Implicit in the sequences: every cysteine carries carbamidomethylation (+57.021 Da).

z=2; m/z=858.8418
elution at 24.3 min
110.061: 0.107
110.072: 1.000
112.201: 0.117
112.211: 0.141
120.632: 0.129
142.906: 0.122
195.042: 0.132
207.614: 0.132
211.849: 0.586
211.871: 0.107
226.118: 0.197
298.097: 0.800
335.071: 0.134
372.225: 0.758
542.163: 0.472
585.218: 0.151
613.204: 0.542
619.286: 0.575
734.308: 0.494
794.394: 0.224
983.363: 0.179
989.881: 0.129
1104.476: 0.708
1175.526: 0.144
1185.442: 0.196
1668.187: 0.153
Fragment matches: 372.225 y3 +PQK | 619.286 y5 +SC | 734.308 y6 +N[Deamidated] | 1104.476 y9 +PCL | 1175.526 y10 +A | 298.097 b2 +HC | 542.163 b4 +ED | 613.204 b5 +A | 983.363 b8 +PCL | 1185.442 b10 +N[Deamidated]S | 226.118 PQ internal | 110.072 immonium H
Suggested sequence: HCEDAPCLN[Deamidated]SCPQK (confident)
Theoretical neutral mass: 1715.6702 Da
From protein: Oxidoreductase, Fe-S subunit (hydN2, Q180F9)
Residues: 67-80
Organism: Clostridioides difficile
Observed mass: 1715.669 Da

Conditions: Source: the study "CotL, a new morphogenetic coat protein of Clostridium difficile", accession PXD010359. Source species: Clostridioides difficile 630. Sample details: strain: 630; material: spores; extract: total spore proteins, urea 8 M. The protease used was trypsin. Which instrument and fragmentation? Q Exactive HF and HCD.